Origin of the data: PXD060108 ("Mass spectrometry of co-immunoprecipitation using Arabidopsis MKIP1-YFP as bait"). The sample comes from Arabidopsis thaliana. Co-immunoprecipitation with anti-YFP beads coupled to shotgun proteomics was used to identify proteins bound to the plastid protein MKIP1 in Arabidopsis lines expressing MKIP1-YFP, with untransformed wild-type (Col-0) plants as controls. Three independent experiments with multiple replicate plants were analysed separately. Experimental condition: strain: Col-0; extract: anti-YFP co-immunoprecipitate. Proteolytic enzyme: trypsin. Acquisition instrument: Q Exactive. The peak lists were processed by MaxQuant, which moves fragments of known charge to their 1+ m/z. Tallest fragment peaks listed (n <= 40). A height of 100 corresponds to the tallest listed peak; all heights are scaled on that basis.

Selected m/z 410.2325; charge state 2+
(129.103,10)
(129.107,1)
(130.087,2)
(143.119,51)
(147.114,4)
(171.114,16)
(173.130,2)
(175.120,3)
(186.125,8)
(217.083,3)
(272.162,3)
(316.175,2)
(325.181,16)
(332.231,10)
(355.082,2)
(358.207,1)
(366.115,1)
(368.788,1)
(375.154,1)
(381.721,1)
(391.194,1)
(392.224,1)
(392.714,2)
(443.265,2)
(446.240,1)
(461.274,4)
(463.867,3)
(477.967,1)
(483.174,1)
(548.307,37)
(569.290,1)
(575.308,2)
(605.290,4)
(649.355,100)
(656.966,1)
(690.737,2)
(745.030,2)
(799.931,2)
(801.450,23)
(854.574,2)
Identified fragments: 147.114 is y1 +K, 332.231 is y3 +GK, 461.274 is y4 +E, 548.307 is y5 +S, 649.355 is y6 +T, 325.181 is y6++, 381.721 is y7++ +L, 171.114 is b2 +GL, 272.162 is b3 +T, 129.103 is y1-H2O, 130.087 is y1-NH3, 443.265 is y4-H2O, 316.175 is y6-H2O++, 143.119 is a2, 186.125 is internal-GK, 217.083 is internal-SE, 375.154 is internal-TSEG
Match: GLTSEGKK 0.99
Mods: none | Chemical formula: C34H62N10O13 | Monoisotopic mass: 818.4498 Da | Backbone bonds with an ion: 6 of 7 | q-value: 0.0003